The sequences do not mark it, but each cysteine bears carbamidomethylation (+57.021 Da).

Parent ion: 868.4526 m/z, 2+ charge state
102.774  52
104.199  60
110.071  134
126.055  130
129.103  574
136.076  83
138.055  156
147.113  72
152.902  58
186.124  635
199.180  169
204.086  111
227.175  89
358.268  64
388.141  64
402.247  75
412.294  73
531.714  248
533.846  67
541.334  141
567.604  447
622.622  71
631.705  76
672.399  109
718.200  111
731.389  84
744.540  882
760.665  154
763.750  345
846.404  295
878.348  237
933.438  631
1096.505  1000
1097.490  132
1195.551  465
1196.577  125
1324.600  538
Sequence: LLGKEVYSDNSQLGGR
Confidence: firm
Calculated monoisotopic mass: 1734.8901 Da | Bonds covered: 8 of 15 | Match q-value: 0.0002 | Protein: Acetyl-CoA carboxylase, putative (Tb08.10K10.720, Q57YR7) | Protein positions: 1710-1725
Annotated peaks:
m/z 136.076: imm Y
m/z 186.124: internal-GK
m/z 199.180: a2+
m/z 227.175: b2+
m/z 402.247: y4+
m/z 412.294: b4+
m/z 541.334: b5+
m/z 731.389: y7+
m/z 846.404: y8+
m/z 933.438: y9+
m/z 1096.505: y10+
m/z 1195.551: y11+
m/z 1324.600: y12+

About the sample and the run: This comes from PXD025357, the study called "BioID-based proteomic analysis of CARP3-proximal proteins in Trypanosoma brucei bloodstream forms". The sample was sourced from Trypanosoma brucei. Recorded for this sample: material: cells; time: bloodstream form. Peptides were produced with trypsin as the protease. Instrument: Q Exactive. Note that fragments of known charge are reported as if singly charged.